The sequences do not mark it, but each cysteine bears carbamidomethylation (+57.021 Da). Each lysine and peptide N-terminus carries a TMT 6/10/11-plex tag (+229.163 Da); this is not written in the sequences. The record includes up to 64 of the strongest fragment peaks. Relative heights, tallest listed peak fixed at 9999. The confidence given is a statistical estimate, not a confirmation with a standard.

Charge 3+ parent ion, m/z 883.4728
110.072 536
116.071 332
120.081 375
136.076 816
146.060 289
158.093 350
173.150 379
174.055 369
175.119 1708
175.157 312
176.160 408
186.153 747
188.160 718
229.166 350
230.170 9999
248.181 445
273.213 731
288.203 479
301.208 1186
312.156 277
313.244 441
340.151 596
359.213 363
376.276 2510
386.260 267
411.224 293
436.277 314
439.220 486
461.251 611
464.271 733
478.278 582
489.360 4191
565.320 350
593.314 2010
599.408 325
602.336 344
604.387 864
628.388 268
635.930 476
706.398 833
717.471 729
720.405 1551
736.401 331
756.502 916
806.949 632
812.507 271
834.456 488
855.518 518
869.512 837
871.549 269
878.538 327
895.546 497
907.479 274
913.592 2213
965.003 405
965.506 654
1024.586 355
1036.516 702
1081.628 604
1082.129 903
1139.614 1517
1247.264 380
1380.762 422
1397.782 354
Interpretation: AYELQSDSVYKADLEW[Trp->Kynurenin]LR
Certainty: 90%
Mods: oxidation to kynurenine on W16
Theoretical neutral mass: 2647.3899 Da
Error: +2.5 ppm
Matched intensity: 47%
Protein's organism: Mus musculus
Precursor neutral mass: 2647.397 Da
Assigned peaks: 175.119 is y1, 288.203 is y2, 478.278 is y3, 720.405 is y5, 806.949 is y11++, 301.208 is b1, 464.271 is b2, 593.314 is b3, 706.398 is b4, 834.456 is b5, 1036.516 is b7, 965.003 is b13++, 158.093 is y1-NH3, 461.251 is y3-NH3, 273.213 is a1, 436.277 is a2, 565.320 is a3, 136.076 is immonium Y, 230.170 is cleaved tag, 965.506 is b13++ 13C

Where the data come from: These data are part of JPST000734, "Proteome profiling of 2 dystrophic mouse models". Organism(s): Mus musculus. Experimental condition: strain: C57BL/6 background; material: tibialis anterior muscle; health: mixed: healthy and Duchenne muscular dystrophy models; time: 16 weeks of age; multiplexed genotypes: wild type, mdx, mdx52 (3 mice each); fraction: IEF fraction 35. Peptides were produced with trypsin as the protease. Fragmentation: HCD; instrument: Q Exactive.